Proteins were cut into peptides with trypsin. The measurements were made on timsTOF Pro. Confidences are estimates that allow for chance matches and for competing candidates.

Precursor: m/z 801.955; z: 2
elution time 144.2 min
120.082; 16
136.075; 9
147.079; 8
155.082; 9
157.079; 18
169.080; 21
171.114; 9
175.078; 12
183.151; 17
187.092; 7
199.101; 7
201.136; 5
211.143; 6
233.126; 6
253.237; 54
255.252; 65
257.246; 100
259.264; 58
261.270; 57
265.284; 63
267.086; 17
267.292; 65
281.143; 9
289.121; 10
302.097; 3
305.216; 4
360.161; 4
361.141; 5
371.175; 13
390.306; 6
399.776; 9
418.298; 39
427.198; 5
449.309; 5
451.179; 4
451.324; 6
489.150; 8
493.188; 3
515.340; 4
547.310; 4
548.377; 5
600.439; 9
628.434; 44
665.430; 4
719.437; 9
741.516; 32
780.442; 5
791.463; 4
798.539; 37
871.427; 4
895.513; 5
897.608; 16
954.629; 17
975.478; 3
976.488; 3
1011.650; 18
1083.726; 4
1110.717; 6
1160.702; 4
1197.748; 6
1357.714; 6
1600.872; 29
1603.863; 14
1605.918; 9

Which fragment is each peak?
493.19: y5
975.48: y11
418.30: b1 +[+304.2071]-I
628.43: b3 +PI
741.52: b4 +I
798.54: b5 +G
897.61: b6 +V
954.63: b7 +G
1011.65: b8 +G
1110.72: b9 +V
1197.75: b10 +S
302.10: y3-17
390.31: a1
600.44: a3
305.22: intact tag
976.49: y11 isotope

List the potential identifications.
  [+304.2071]-IPIIGVGGVSSGQD (99%)

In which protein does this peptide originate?
Dihydroorotate dehydrogenase (quinone), mitochondrial (Dhodh, G3HAH3), residues 327 to 340.

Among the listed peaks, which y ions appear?
y5 and y11.

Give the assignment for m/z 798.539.
At m/z 798.539 the ion is b5, which denotes the first 5 residues (IPIIG), charge 1+.